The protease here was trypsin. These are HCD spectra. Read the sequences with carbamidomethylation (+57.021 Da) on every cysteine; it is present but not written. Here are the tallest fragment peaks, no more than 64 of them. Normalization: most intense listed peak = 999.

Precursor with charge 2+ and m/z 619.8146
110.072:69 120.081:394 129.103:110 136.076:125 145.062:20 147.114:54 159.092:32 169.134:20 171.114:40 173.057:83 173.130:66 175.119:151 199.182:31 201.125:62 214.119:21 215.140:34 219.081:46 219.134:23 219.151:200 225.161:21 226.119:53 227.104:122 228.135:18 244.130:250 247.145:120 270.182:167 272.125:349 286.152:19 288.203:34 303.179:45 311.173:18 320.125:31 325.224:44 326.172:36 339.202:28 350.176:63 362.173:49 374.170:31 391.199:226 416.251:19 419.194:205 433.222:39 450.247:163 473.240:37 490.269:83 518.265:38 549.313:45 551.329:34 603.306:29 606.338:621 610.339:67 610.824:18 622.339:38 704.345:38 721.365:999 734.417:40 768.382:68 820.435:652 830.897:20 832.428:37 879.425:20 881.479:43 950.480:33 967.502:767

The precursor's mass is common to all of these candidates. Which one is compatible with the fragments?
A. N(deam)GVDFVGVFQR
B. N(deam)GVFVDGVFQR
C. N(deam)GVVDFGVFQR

Chosen: B (N(deam)GVFVDGVFQR). Matched b and y ions per candidate: 8 for A, 12 for B and 8 for C.

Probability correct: 0.99
Fragment assignments: 120.081 is F immonium, 145.062 is a2, 173.057 is b2, 175.119 is y1, 219.151 is internal VF-CO, 244.130 is a3, 247.145 is internal VF, 272.125 is b3, 286.152 is y2-NH3, 303.179 is y2, 362.173 is internal FVD, 391.199 is a4, 419.194 is b4, 433.222 is y3-NH3, 450.247 is y3, 490.269 is a5, 518.265 is b5, 549.313 is y4, 606.338 is y5, 704.345 is y6-NH3, 721.365 is y6, 820.435 is y7, 950.480 is y8-NH3, 967.502 is y8